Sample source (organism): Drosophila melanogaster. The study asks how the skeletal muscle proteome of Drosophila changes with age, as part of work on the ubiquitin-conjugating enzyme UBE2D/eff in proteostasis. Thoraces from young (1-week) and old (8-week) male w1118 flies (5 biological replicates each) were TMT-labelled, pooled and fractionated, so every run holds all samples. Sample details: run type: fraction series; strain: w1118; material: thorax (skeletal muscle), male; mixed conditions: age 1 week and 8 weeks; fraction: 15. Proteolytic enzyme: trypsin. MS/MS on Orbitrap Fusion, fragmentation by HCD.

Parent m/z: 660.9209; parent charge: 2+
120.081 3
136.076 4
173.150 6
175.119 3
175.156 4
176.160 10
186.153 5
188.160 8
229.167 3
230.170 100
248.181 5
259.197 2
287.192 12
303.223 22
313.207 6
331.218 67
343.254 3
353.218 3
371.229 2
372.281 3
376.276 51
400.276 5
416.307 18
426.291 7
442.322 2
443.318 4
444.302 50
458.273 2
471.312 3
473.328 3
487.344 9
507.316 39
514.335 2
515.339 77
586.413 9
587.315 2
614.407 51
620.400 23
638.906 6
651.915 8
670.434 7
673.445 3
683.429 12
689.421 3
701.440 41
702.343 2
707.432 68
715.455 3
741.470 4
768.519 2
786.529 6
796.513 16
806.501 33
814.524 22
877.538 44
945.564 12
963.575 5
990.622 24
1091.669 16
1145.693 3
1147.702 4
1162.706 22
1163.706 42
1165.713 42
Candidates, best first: {"(tmt)-TLTGLVMK(tmt)": "fairly confident"}
PTMs: a TMT 6/10/11-plex tag on the N-terminus and a TMT 6/10/11-plex tag on K8
Calculated mass: 1319.8252 Da
Explained intensity: 46%
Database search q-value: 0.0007
From protein: IP09645p (Dmel\CG17855, Q9VLB2)
Position in protein: 105-112
Organism: Drosophila melanogaster
Measured neutral mass: 1319.827 Da
Marked peaks: 376.28 [y1 +K(tmt)], 507.32 [y2 +M], 877.54 [y6], 990.62 [y7 +L], 331.22 [b1 +(tmt)-T], 444.30 [b2 +L], 715.46 [b5 +TGL], 814.52 [b6 +V], 945.56 [b7 +M], 426.29 [b2-H2O], 796.51 [b6-H2O], 303.22 [a1], 416.31 [a2], 786.53 [a6], 651.92 [prec-H2O++], 371.23 [int. TGLV], 230.17 [intact tag]